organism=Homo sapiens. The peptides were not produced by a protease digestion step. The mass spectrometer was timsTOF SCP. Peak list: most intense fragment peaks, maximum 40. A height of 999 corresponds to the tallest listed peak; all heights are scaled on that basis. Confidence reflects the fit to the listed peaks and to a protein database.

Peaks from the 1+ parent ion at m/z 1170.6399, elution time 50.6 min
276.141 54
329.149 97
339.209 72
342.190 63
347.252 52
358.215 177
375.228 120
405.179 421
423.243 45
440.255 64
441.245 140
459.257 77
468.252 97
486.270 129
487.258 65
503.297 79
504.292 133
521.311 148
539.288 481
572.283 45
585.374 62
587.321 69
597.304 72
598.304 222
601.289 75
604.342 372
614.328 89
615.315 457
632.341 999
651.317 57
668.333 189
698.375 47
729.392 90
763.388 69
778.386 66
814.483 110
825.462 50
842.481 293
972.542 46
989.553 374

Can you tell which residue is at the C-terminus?
Tyrosine, symbol Y.

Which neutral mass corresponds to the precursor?
Subtract 1.00728 from the m/z and multiply the result by 1: 1169.633 Da.

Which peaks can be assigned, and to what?
329.149  y2 +FY
539.288  y4 +PL
668.333  y5 +E
503.297  b4
632.341  b5 +E
729.392  b6 +P
842.481  b7 +L
989.553  b8 +F
778.386  y6-H2O
486.270  b4-NH3
614.328  b5-H2O
615.315  b5-NH3
825.462  b7-NH3
347.252  a3
604.342  a5
814.483  a7
358.215  internal-PLF
405.179  internal-FQE
468.252  internal-QEPL
487.258  internal-EPLF

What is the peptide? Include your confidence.
1. KVFQEPLFY	confident

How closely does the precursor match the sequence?
The m/z calculates to 1170.6194, so the error is +17.5 ppm.

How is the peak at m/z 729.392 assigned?
That peak, m/z 729.392, is b6: the first 6 residues (KVFQEP), charge 1+.